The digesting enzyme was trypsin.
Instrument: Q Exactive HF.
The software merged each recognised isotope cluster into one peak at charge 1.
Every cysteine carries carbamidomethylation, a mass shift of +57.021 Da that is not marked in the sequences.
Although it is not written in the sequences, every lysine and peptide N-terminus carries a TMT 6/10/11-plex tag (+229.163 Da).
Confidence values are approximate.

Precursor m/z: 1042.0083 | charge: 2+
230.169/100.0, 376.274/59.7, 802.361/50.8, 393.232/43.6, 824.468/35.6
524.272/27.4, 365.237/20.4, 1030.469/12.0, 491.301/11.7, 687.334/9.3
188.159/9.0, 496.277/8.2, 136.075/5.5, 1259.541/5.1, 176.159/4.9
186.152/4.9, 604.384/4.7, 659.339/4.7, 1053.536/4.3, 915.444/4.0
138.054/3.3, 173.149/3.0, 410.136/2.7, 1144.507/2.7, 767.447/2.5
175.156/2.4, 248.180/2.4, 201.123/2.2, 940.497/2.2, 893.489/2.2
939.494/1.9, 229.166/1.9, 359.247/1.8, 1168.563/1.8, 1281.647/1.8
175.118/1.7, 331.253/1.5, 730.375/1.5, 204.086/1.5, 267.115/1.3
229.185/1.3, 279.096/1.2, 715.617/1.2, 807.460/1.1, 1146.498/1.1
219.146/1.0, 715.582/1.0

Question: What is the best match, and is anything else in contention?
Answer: YMYDIDNN(+0.98)GYLDK [secure, 99%]

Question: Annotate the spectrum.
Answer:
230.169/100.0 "intact tag", 376.274/59.7 "y1", 802.361/50.8 "b4", 393.232/43.6 "b1", 824.468/35.6 "y5"
524.272/27.4 "b2", 365.237/20.4 "a1", 1030.469/12.0 "b6", 491.301/11.7 "y2", 687.334/9.3 "b3"
188.159/9.0 "?", 496.277/8.2 "a2", 136.075/5.5 "imm(Y)", 1259.541/5.1 "b8", 176.159/4.9 "?"
186.152/4.9 "?", 604.384/4.7 "y3", 659.339/4.7 "a3", 1053.536/4.3 "y7", 915.444/4.0 "b5"
138.054/3.3 "?", 173.149/3.0 "?", 410.136/2.7 "int. MYD", 1144.507/2.7 "b7", 767.447/2.5 "y4"
175.156/2.4 "?", 248.180/2.4 "?", 201.123/2.2 "?", 940.497/2.2 "y6 M+1", 893.489/2.2 "?"
939.494/1.9 "y6", 229.166/1.9 "?", 359.247/1.8 "y1-17", 1168.563/1.8 "y8", 1281.647/1.8 "y9"
175.118/1.7 "?", 331.253/1.5 "?", 730.375/1.5 "?", 204.086/1.5 "?", 267.115/1.3 "?"
229.185/1.3 "?", 279.096/1.2 "int. YD", 715.617/1.2 "?", 807.460/1.1 "?", 1146.498/1.1 "?"
219.146/1.0 "?", 715.582/1.0 "?"

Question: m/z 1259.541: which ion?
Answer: It is b8 at m/z 1259.541: the first 8 residues (YMYDIDNN), charge 1+.

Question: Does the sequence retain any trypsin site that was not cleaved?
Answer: Count: 0.